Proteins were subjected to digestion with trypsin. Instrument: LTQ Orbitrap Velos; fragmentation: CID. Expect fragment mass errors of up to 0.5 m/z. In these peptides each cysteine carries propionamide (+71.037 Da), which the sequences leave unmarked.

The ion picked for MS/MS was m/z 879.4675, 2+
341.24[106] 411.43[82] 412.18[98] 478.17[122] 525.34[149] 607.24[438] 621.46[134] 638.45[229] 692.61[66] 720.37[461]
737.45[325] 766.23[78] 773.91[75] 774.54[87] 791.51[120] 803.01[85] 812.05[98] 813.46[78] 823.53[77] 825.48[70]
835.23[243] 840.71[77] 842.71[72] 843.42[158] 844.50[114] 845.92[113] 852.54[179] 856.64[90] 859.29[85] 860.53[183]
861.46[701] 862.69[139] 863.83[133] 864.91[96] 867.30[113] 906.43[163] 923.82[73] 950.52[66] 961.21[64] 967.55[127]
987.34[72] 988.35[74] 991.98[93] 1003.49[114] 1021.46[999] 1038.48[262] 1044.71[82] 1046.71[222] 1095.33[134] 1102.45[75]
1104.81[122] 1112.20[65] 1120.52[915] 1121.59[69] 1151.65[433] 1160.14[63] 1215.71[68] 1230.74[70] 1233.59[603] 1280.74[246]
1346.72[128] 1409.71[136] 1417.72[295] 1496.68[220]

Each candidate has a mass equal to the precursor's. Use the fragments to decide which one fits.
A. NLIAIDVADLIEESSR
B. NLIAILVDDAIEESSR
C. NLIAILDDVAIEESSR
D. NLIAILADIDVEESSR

Answer: B

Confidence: secure
Peak annotations: y(4)+ = 478.17, y(5)+ = 607.24, y(6)+ = 720.37, y(7)+ = 791.51, y(8)+ = 906.43, y(9)+ = 1021.46, y(10)+ = 1120.52, y(11)+ = 1233.59, y(12)+ = 1346.72, y(13)+ = 1417.72, b(3)+ = 341.24, b(4)+ = 412.18, b(5)+ = 525.34, b(6)+ = 638.45, b(7)+ = 737.45, b(8)+ = 852.54, b(9)+ = 967.55, b(10)+ = 1038.48, b(11)+ = 1151.65, b(12)+ = 1280.74, b(13)+ = 1409.71, b(14)+ = 1496.68, y(9)-H2O+ = 1003.49, y(10)-H2O+ = 1102.45, y(11)-H2O+ = 1215.71, y(15)-H2O++ = 813.46, b(6)-NH3+ = 621.46, b(9)-NH3+ = 950.52, y(10)+ isotope = 1121.59